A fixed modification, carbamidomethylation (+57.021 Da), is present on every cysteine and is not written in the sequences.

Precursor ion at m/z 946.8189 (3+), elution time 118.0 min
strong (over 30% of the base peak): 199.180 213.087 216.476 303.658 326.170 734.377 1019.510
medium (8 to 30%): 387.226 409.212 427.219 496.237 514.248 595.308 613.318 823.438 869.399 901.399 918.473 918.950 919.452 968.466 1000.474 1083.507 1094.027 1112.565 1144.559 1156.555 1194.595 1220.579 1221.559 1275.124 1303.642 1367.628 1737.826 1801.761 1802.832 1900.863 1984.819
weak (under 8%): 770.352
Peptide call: ILPDITSVVVFDTAFHTTM[Oxidation]PEVAYR, probability 90%
Modifications: oxidation on M19; Backbone bonds with an ion: 9 of 24
Ion assignments: 326.170 int. LPD, 199.180 a2, 1019.510 y9-CH4SO, 734.377 y6, 1000.474 y17 2+, 409.212 y3, 1083.507 y9, 1220.579 y10, 1367.628 y11, 901.399 y15 2+, 514.248 int. PDITS, 1900.863 y16, 770.352 y13 2+

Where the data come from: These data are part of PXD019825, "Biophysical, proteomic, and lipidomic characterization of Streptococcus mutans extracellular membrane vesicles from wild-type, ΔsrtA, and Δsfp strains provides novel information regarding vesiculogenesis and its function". The sample was obtained from Streptococcus mutans serotype C. Sample conditions: material: cytoplasmic membrane; medium: Terleckyj defined medium; genotype: wild type. The proteins had been digested by trypsin. Analysis was carried out on Q Exactive HF.